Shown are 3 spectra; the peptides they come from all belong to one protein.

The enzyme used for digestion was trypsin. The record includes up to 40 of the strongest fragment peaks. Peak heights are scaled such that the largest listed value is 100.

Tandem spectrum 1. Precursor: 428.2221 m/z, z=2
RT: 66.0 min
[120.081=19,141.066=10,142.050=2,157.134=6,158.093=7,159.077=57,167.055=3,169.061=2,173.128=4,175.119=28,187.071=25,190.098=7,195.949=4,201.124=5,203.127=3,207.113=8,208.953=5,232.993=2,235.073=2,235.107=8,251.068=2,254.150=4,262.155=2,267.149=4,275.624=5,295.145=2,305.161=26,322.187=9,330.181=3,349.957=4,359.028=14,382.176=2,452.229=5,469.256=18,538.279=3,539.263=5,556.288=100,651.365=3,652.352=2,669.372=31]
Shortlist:
* DAISFFR (99%)
Labelled peaks: 175.119 y1; 322.187 y2; 469.256 y3; 556.288 y4; 669.372 y5; 187.071 b2; 158.093 y1-NH3; 305.161 y2-NH3; 452.229 y3-NH3; 538.279 y4-H2O; 539.263 y4-NH3; 651.365 y5-H2O; 652.352 y5-NH3; 169.061 b2-H2O; 159.077 a2; 173.128 IS-CO internal; 201.124 IS internal; 207.113 SF-CO internal; 235.107 SF internal; 267.149 FF-CO internal; 295.145 FF internal; 382.176 SFF internal; 120.081 imm F

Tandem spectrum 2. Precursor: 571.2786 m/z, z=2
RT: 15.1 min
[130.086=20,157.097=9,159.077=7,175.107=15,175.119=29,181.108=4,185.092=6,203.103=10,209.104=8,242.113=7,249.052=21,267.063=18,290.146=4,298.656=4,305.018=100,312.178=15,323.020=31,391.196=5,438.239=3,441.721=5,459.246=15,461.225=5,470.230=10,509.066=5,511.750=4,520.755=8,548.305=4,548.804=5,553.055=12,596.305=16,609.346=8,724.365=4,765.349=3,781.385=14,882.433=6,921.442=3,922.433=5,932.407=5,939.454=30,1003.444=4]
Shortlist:
* TTGTGQHFHR (99%)
Labelled peaks: 175.119 y1; 312.178 y2; 459.246 y3; 596.305 y4; 724.365 y5; 781.385 y6; 391.196 y6++; 882.433 y7; 441.721 y7++; 939.454 y8; 470.230 y8++; 520.755 y9++; 203.103 b2; 921.442 y8-H2O; 922.433 y8-NH3; 461.225 y8-H2O++; 511.750 y9-H2O++; 185.092 b2-H2O; 242.113 b3-H2O; 175.107 a2; 159.077 TG internal

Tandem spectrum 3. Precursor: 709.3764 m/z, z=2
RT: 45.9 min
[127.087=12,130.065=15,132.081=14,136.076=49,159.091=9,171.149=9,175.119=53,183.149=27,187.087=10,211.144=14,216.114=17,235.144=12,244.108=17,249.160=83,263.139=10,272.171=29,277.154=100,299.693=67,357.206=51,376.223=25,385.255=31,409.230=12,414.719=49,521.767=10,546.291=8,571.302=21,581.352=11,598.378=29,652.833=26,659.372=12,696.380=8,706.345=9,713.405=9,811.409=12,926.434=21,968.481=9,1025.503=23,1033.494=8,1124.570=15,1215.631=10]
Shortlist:
* IYVVDDDGRPLR (99%)
Labelled peaks: 175.119 y1; 385.255 y3; 598.378 y5; 713.405 y6; 357.206 y6++; 414.719 y7++; 521.767 y9++; 571.302 y10++; 652.833 y11++; 277.154 b2; 376.223 b3; 1033.494 b9; 581.352 y5-NH3; 696.380 y6-NH3; 811.409 y7-NH3; 926.434 y8-NH3; 1025.503 y9-NH3; 1124.570 y10-NH3; 249.160 a2; 183.149 PL-CO internal; 211.144 PL internal; 235.144 YV-CO internal; 263.139 YV internal; 136.076 imm Y

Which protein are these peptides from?
Hsp16-like protein (PTSG_01546, F2U0N4, Salpingoeca rosetta).

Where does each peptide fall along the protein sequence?
TTGTGQHFHR (165-174), DAISFFR (341-347), IYVVDDDGRPLR (523-534).

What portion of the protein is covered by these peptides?
5% of the sequence (29 out of 559 residues).